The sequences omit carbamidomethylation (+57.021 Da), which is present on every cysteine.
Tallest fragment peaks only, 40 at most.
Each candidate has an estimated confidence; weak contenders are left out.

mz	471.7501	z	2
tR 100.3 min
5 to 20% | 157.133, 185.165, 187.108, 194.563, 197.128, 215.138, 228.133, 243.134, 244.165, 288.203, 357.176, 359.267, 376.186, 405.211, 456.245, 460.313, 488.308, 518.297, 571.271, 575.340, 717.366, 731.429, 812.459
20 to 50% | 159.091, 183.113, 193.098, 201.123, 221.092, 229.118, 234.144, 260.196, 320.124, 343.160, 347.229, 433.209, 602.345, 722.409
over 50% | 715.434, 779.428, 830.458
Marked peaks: [(234.144, "y2"), (347.229, "y3"), (460.313, "y4"), (575.340, "y5"), (722.409, "y6"), (779.428, "y7"), (221.092, "b2"), (193.098, "a2"), (320.124, "internal GFD"), (376.186, "internal FDL"), (433.209, "internal GFDL")]
Best hit: YGFDLISK
Posterior probability: 99%
Mods: none; Molecular formula: C45H67N9O13; Theoretical neutral mass: 941.4858 Da; Share of listed intensity explained: 38%; Source protein: Membrane protein insertase YidC (yidC, O66561); Residues: 102-109
Further peaks fit a co-eluting peptide: LDINEVLK/2 at m/z 472.28, with b2 229.118, y2 260.196, y3 359.267, b4 456.245, y4 488.308, y6 715.434, y7 830.458

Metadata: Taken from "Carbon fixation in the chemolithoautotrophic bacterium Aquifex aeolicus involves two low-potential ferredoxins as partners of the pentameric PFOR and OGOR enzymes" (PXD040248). Material from Aquifex aeolicus was analysed. Experimental condition: strain: VF5; material: cells; medium: SME mineral medium with thiosulfate under H2/CO2; time: late exponential phase; extract: total protein extract (5% SDS), S-Trap digestion. Proteins were proteolysed with trypsin. MS instrument: Q Exactive | fragmentation: HCD.